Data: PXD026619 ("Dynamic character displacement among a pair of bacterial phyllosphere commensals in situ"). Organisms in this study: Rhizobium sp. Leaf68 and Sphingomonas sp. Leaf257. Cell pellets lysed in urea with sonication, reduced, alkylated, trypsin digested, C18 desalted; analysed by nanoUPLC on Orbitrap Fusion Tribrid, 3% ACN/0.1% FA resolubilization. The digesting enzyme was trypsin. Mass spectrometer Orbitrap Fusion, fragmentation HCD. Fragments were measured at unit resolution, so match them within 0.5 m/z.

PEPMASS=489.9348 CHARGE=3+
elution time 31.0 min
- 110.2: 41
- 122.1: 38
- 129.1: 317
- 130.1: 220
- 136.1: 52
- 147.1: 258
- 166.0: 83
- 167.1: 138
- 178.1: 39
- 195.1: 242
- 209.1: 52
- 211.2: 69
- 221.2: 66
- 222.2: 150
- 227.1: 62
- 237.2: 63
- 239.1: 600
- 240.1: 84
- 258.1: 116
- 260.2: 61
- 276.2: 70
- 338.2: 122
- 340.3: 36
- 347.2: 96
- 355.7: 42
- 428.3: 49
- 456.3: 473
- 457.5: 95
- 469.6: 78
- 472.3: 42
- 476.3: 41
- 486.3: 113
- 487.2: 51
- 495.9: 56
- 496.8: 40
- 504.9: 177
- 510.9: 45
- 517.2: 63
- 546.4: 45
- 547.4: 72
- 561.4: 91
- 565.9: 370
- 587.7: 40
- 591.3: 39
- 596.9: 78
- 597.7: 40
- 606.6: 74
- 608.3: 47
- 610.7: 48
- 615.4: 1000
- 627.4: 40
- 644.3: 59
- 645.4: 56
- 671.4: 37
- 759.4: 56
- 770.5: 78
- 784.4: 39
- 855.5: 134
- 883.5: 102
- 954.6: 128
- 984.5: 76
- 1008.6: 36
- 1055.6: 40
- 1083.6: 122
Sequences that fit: {"THVTDRLQGIAEK": 0.99}
PTMs: none
Elemental formula: C62H106N20O21
Precursor mass error: -1.1 ppm
Explained intensity: 55%
Cleavages seen: 9 of 12
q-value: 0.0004
Residues whose order the peaks leave open: T4-R6, L7-Q8
Fragment ions: 110.2: immonium H | 129.1: y1-H2O | 147.1: y1 | 221.2: b2-H2O | 239.1: b2 | 258.1: y2-H2O | 276.2: y2 | 338.2: b3 | 347.2: y3 | 355.7: b6++ | 456.3: y12+++ | 476.3: b8++ | 504.9: b9++ | 517.2: y5 | 561.4: b10++ | 565.9: y10++ | 596.9: b11++ | 615.4: y11++ | 1008.6: b9